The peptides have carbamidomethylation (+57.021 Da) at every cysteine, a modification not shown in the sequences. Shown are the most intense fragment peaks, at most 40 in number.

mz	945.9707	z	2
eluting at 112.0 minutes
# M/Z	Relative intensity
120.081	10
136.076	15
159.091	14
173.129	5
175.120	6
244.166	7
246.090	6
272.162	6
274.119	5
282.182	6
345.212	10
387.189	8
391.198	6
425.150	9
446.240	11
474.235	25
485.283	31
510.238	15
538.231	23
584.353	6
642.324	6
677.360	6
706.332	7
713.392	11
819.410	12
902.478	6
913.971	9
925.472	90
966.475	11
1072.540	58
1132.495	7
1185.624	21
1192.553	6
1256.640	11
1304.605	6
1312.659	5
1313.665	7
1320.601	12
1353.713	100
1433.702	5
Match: LGYGM[Oxidation]PALFPDEVPGGVR 0.99
Modifications: oxidation on M5 | Mass error: -4.1 ppm | Intensity explained: 78% | Bond coverage: 9 of 17 | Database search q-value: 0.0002
Assignments: 120.081 = Imm-F, 136.076 = Imm-Y, 175.120 = y1+, 282.182 = internal PAL, 391.198 = b4+, 425.150 = internal GYGM[Oxidation], 474.235 = b5-CH4SO+, 485.283 = y5+, 510.238 = a5+, 538.231 = b5+, 584.353 = y6+, 642.324 = b7-CH4SO+, 677.360 = y13++, 713.392 = y7+, 819.410 = b8+, 902.478 = b9-CH4SO+, 913.971 = p-CH4SO++, 925.472 = y9+, 966.475 = b9+, 1072.540 = y10+, 1185.624 = y11+, 1353.713 = y13+

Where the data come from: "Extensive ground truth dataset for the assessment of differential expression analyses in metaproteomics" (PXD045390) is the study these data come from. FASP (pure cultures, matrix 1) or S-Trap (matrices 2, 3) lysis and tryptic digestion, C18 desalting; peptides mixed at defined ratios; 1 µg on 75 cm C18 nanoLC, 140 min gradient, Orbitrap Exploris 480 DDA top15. Proteolysis was carried out with trypsin. Data were collected with HCD fragmentation on Orbitrap Exploris 480.